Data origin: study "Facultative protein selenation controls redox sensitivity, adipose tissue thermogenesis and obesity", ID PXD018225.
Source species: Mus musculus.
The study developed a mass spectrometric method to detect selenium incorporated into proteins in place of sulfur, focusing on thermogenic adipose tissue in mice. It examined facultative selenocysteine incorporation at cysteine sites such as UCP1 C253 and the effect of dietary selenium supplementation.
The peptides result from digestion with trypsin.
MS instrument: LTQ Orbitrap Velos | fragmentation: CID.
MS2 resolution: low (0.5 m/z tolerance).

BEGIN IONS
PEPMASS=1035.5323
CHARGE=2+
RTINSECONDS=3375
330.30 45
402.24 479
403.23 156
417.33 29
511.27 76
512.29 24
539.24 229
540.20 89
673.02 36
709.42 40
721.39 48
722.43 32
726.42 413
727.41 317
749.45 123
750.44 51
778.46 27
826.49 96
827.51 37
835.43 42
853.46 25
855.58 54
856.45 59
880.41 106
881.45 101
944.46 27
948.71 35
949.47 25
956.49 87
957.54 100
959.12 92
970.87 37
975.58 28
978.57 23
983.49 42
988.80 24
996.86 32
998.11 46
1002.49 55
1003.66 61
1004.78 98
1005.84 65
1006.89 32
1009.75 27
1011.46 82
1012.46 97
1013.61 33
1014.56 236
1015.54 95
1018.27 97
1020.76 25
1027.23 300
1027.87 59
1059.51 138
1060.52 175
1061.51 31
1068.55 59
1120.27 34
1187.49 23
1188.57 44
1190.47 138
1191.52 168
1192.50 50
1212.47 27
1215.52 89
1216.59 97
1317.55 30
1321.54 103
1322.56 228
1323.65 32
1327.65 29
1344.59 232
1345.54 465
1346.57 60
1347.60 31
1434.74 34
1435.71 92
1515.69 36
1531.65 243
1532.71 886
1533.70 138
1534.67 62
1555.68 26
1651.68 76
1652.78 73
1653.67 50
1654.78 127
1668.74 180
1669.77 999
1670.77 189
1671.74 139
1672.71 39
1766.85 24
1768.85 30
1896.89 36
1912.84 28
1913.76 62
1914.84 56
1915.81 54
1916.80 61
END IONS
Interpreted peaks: 417.33 (y3 +NQR), 726.42 (y6 +PLV), 855.58 (y7 +E), 1002.49 (y8 +F), 1059.51 (y9 +G), 1190.47 (y10 +M), 1321.54 (y11 +M), 1434.74 (y12 +I), 1531.65 (y13 +P), 1668.74 (y14 +H), 402.24 (b2 +(tmt)-GD), 539.24 (b3 +H), 749.45 (b5 +PI), 880.41 (b6 +M), 1011.46 (b7 +M), 1068.55 (b8 +G), 1215.52 (b9 +F), 1344.59 (b10 +E), 1651.68 (y14-17), 1766.85 (y15-17), 511.27 (a3), 721.39 (a5), 983.49 (a7), 403.23 (b2 isotope), 540.20 (b3 isotope), 750.44 (b5 isotope), 1652.78 (y14-17 isotope)
Call: (tmt)-GDHPIMMGFEPLVNQR (prob. 0.99)
PTMs: a TMT 6/10/11-plex tag on the N-terminus
Molecular formula: C88[13C]4H145N24[15N]O25S2
Theoretical neutral mass: 2069.0389 Da
Precursor error: +5.4 ppm
Explained intensity: 32%
Bond coverage: 10 of 15
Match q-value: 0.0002
Source protein: N-alpha-acetyltransferase 35, NatC auxiliary subunit (Naa35, Q6PHQ8)
Taxon: Mus musculus
Observed mass: 2069.050 Da
Residues whose order the peaks leave open: G1-D2, P11-V13, N14-R16